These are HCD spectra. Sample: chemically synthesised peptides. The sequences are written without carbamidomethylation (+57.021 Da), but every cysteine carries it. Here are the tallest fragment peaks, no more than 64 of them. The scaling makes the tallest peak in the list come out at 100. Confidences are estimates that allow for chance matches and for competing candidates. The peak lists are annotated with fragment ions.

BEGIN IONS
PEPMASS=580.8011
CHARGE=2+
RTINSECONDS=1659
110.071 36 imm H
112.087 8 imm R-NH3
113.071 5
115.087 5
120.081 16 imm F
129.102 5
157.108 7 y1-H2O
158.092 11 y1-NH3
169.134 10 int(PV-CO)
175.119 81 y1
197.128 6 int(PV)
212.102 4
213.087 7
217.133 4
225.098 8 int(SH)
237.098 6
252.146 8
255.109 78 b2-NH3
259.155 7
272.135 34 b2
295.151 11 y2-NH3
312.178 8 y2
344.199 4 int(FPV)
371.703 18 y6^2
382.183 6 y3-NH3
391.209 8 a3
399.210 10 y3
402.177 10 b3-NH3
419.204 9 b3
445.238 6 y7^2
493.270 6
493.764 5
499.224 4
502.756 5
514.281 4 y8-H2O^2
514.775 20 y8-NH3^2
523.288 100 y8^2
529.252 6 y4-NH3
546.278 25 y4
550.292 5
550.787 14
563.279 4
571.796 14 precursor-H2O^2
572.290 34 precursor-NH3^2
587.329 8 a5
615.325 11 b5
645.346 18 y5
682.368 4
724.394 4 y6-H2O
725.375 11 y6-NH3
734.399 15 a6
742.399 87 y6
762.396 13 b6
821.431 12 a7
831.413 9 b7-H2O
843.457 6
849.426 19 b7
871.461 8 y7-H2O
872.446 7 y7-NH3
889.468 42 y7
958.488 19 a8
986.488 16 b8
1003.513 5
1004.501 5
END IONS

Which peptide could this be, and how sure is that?
DRFPVFSHR
Reliability: high

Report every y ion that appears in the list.
y1, y2, y3, y4, y5, y6, y7 and y8.

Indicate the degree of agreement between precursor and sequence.
We calculate m/z 580.8016, so the error is -0.9 ppm.

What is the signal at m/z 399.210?
That peak, m/z 399.210, is y3: the last 3 residues (SHR), charge 1+.